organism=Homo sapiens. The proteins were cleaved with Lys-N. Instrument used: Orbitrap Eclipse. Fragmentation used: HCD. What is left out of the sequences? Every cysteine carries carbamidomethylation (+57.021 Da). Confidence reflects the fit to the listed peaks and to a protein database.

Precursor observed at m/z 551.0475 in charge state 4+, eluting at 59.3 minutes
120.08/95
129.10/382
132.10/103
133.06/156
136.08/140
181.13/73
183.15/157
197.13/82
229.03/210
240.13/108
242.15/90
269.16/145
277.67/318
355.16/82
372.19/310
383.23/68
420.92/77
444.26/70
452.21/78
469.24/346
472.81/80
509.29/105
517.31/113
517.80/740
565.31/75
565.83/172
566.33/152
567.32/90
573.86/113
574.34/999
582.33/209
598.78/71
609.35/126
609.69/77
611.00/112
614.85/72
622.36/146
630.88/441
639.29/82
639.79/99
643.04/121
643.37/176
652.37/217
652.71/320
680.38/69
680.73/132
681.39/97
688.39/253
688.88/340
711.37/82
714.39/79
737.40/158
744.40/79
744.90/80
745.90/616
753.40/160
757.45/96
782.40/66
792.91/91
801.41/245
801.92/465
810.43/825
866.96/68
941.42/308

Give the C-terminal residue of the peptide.
Asparagine, written N.

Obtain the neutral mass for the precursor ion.
In daltons, 2200.161, from (m/z − 1.00728) × 4.

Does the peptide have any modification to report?
The answer is no.

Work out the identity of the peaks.
y1 133.06 | y8++ 444.26 | y9++ 517.80 | y10++ 574.34 | y10+++ 383.23 | y11++ 630.88 | y11+++ 420.92 | y12++ 688.39 | y13++ 745.90 | y14++ 810.43 | y15++ 866.96 | b3 372.19 | b4 469.24 | b5 582.33 | b6 711.37 | b8 941.42 | y7-NH3 714.39 | y9-NH3++ 509.29 | y10-NH3++ 565.83 | y11-NH3++ 622.36 | y13-NH3++ 737.40 | y14-H2O++ 801.41 | y14-NH3++ 801.92 | b2-H2O 240.13 | b3-NH3 355.16 | b4-NH3 452.21 | imm F 120.08

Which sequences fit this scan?
KENPIEDDLIFRVGTKGRN (very strong, 99%)